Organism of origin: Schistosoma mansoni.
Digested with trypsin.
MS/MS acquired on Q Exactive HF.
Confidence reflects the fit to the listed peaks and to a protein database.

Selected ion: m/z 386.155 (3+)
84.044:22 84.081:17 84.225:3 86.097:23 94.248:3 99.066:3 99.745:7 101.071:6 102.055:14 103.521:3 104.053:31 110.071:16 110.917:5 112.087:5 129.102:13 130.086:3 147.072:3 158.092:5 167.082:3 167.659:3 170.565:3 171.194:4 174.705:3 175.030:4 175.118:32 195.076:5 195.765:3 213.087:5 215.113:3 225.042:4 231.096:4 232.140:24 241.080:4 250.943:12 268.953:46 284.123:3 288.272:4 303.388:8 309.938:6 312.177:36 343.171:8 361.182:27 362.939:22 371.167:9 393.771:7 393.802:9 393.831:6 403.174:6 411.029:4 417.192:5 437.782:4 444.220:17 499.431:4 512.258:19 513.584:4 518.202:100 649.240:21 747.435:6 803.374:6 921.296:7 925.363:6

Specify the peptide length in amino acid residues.
9 residues long.

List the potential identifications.
MRDDMM[Oxidation]EGR (prob. 95%)

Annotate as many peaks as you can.
m/z 84.04: E-H2O immonium
m/z 102.06: E immonium
m/z 104.05: M immonium
m/z 112.09: R-NH3 immonium
m/z 158.09: y1-NH3
m/z 175.12: y1
m/z 215.11: y2-NH3
m/z 232.14: y2
m/z 343.17: y3-H2O
m/z 361.18: y3
m/z 403.17: b3
m/z 444.22: y4-CH4SO
m/z 518.20: b4
m/z 649.24: b5

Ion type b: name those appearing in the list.
b3, b4 and b5.

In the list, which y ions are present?
y1, y2 and y3.

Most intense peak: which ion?
The peak at m/z 518.202 is the ion b4, which here means the first 4 residues (MRDD), charge 1+.